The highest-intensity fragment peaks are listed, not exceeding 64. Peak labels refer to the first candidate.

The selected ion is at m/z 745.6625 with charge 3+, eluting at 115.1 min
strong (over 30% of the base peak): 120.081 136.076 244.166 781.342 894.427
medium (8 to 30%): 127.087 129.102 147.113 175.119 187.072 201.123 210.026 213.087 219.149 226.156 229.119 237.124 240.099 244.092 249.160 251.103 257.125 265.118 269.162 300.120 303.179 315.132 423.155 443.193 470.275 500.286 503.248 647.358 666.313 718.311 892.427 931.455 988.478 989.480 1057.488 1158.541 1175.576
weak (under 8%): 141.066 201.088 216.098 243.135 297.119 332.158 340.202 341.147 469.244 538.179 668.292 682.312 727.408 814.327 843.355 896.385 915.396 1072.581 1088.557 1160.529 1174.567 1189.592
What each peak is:
ion	m/z
y1	147.113
y2	244.166
y5	503.248
y6	666.313
y7	781.342
y8	894.427
y9	1057.488
y10	1158.541
b2	187.072
b3	315.132
b4	443.193
b8	843.355
y1-H2O	129.102
y2-H2O	226.156
b3-H2O	297.119
b9-H2O	896.385
int ID-CO	201.123
int PD	213.087
int DQ-CO	216.098
int ID	229.119
int YT-CO	237.124
int DQ	244.092
int QQ	257.125
int YT	265.118
int PDS	300.120
int QPD	341.147
int DYGS	423.155
imm Y	136.076
Peptide: ADQQPDSTAYTYIDYGSDPK
Confidence: 99%
Precursor error: +0.2 ppm; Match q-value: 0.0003; Protein match: Long-chain-fatty-acid--AMP ligase FadD26 (fadD26, P9WQ43); Residues: 16-35; Neutral mass: 2233.966 Da; Residues the ladder does not order: A1-D2, P5-T8, A9-Y10, G16-D18

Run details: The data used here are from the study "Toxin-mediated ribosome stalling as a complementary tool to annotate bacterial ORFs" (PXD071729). Sample species: Mycobacterium tuberculosis H37Rv. Peptides were produced with trypsin as the protease. For these measurements the instrument was Orbitrap Eclipse.